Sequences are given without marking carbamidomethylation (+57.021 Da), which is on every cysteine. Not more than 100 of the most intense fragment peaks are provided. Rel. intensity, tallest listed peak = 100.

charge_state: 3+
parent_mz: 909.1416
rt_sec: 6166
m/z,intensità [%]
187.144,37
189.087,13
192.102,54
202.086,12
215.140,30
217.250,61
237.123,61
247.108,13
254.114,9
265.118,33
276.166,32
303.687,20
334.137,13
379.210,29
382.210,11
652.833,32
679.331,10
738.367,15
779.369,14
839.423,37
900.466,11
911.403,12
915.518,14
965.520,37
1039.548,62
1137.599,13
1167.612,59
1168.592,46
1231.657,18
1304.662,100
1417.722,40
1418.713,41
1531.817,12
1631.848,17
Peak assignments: 187.14 is internal TL-CO; 189.09 is internal TS; 215.14 is internal TL; 237.12 is a2; 247.11 is b2-H2O; 265.12 is b2; 276.17 is y2; 334.14 is b3-H2O; 379.21 is internal IHQ; 652.83 is y11++; 738.37 is y6; 839.42 is y7; 900.47 is y16-NH3++; 965.52 is y17++; 1039.55 is y9; 1167.61 is y10; 1304.66 is y11; 1417.72 is y12; 1418.71 is y12 iso1; 1631.85 is y14
Peptide matches:
- YTSTTEILNATLIHQSITGLYETR [0.90]
Modifications: none | Source protein: CRISPR-associated endonuclease Cas9 (cas9, Q8DTE3) | Organism: Streptococcus mutans | Stretches of unproven order: Y1-T2, S3-I7, L8-A10, T11-L12, S16-I17, G19-E22, T23-R24

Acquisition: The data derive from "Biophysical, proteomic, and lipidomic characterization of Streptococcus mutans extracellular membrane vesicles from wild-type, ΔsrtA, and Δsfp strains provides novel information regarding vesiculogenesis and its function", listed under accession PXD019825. The analysed material came from Streptococcus mutans serotype C. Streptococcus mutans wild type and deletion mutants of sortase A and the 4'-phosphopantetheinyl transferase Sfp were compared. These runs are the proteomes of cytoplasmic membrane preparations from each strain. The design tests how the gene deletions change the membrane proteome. Sample details: material: cytoplasmic membrane; medium: Terleckyj defined medium; genotype: wild type. Enzymatic digestion was performed using trypsin. These spectra were measured on Q Exactive HF.